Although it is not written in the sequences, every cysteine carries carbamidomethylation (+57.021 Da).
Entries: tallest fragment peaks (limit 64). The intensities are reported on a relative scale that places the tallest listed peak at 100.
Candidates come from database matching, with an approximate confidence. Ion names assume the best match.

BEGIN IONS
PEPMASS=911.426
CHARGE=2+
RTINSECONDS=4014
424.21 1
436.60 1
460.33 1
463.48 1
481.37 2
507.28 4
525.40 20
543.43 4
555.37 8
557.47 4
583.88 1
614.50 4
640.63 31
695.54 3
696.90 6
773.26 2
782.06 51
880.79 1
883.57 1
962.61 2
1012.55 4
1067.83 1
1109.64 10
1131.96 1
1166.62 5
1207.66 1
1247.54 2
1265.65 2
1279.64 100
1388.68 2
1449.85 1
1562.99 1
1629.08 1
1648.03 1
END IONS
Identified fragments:
mz,ion
1279.64,y13
782.06,y16++
640.63,y13++
525.40,b6-H2O
1109.64,y11
555.37,y11++
696.90,y14++
1166.62,y12
1012.55,y10
614.50,y6
557.47,y5
543.43,b6
695.54,b8-H2O
1265.65,b14
962.61,b11-H2O
460.33,y4
Peptide call: TGTP[Oxidation]GLP[Oxidation]GPP[Oxidation]GPMGPP[Oxidation]GDR (prob. 70%)
Neutral mass: 1820.837 Da

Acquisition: Organism(s): Homo sapiens. The sample: material: ovary; clinical group: healthy; extract: ECM-enriched fraction. The proteins had been digested by trypsin. Acquisition was done on Q Exactive. Low-resolution MS/MS; allow 0.5 m/z on fragment masses.